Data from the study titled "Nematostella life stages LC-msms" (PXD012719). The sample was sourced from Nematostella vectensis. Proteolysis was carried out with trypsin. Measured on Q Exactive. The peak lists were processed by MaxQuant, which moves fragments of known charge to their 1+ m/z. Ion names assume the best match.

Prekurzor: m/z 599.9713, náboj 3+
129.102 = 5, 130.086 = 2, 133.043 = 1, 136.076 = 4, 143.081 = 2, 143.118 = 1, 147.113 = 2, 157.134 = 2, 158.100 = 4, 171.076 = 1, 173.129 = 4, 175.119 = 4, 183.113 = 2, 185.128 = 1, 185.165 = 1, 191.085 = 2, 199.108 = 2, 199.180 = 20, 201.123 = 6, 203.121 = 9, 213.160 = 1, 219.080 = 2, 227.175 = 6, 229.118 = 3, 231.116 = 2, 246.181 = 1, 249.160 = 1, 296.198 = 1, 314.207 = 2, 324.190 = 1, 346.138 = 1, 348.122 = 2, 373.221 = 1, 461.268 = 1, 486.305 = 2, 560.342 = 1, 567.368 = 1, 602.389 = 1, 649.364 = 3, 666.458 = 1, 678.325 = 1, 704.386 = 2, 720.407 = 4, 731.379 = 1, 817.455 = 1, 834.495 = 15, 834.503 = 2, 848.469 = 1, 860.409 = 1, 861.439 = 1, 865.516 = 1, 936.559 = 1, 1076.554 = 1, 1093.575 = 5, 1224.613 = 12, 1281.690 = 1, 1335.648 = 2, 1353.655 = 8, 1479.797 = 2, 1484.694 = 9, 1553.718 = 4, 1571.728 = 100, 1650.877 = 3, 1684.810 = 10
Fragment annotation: 1571.728 = y14; 199.180 = a2; 834.495 = y7; 1224.613 = y11; 1684.810 = y15; 1484.694 = y13; 1353.655 = y12; 201.123 = IS internal; 227.175 = b2; 1093.575 = y10; 1553.718 = y14-H2O; 175.119 = y1; 173.129 = IS-CO internal; 229.118 = DI internal; 191.085 = SM-CO internal; 348.122 = SME internal; 1335.648 = y12-H2O; 183.113 = IS-H2O internal; 219.080 = SM internal; 704.386 = y6-NH3; 314.207 = b3; 296.198 = b3-H2O; 1076.554 = y10-NH3
Best hit: IISMEMGSDIGSVFRR
Reliability: firm, 99%
Chemical formula: C76H128N22O24S2
Calculated mass: 1796.8913 Da
Precursor mass error: +0.4 ppm
Intensity explained: 74%
Neutral mass: 1796.892 Da